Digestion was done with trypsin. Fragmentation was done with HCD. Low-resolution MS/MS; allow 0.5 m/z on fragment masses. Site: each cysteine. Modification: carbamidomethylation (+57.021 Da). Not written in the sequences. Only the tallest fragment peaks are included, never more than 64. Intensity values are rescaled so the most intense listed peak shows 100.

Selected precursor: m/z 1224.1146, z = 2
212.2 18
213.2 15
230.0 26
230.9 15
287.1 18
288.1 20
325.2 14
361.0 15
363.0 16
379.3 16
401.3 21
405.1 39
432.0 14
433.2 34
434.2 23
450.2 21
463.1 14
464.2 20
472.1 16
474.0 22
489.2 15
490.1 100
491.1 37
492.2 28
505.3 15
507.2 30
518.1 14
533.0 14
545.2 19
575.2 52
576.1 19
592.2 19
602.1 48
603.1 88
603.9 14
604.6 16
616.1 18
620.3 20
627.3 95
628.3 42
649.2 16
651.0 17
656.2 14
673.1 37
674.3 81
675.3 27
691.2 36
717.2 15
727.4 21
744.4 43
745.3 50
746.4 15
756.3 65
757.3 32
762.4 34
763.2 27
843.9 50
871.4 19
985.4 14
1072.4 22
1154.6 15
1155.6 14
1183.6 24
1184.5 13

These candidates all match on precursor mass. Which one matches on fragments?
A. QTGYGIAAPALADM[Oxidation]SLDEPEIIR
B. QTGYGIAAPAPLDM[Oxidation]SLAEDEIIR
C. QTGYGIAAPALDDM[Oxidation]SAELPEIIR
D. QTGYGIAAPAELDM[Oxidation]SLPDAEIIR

Select A (QTGYGIAAPALADM[Oxidation]SLDEPEIIR).

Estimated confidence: high, 99%
Fragment matches: 230.0 = b2 | 287.1 = b3 | 288.1 = y2 | 401.3 = y3 | 433.2 = b4-NH3 | 450.2 = b4 | 489.2 = b5-H2O | 490.1 = b5-NH3 | 491.1 = b5-NH3 M+1 | 507.2 = b5 | 592.2 = a6 | 603.1 = b6-NH3 | 620.3 = b6 | 627.3 = y5 | 628.3 = y5 M+1 | 674.3 = b7-NH3 | 675.3 = b7-NH3 M+1 | 691.2 = b7 | 744.4 = b8-H2O | 745.3 = b8-NH3 | 746.4 = b8-NH3 M+1 | 756.3 = y6 | 757.3 = y6 M+1 | 762.4 = b8 | 871.4 = y7